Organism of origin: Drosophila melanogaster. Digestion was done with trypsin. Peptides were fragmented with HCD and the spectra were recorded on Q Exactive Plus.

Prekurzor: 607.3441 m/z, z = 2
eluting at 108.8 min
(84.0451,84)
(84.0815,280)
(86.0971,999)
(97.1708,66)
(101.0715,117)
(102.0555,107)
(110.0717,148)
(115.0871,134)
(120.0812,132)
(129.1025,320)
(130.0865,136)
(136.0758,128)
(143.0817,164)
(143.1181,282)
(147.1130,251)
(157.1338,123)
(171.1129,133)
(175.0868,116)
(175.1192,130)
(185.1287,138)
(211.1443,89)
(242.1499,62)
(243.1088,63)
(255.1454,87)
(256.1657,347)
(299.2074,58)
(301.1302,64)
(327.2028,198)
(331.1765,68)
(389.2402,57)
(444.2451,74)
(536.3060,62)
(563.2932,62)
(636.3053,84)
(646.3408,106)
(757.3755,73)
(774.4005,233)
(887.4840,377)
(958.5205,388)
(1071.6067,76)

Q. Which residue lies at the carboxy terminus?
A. It is lysine (K).

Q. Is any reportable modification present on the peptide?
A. No, none to report.

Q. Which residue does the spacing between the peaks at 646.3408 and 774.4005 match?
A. The residue matching the gap of 128.0597 is glutamine (Q), residue mass 128.0586.

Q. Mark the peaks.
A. 147.1130: y1 +K | 389.2402: y3 +LE | 646.3408: y5 +EQ | 774.4005: y6 +Q | 887.4840: y7 +L | 444.2451: y7²⁺ | 958.5205: y8 +A | 1071.6067: y9 +L | 536.3060: y9²⁺ | 143.0817: b2 +AA | 256.1657: b3 +L | 327.2028: b4 +A | 129.1025: y1-H2O | 130.0865: y1-NH3 | 757.3755: y6-NH3 | 115.0871: a2 | 299.2074: a4 | 157.1338: internal-AL-CO | 185.1287: internal-AL | 242.1499: internal-LQ | 84.0451: immonium E-H2O | 84.0815: immonium K-NH3 | 86.0971: immonium L/I | 101.0715: immonium Q | 102.0555: immonium E

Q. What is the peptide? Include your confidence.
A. AALALQEQLEK
Chance of being right: 0.99
Close rivals: none

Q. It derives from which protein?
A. Myosin heavy chain 95F (jar, Q01989), residues 980 to 990.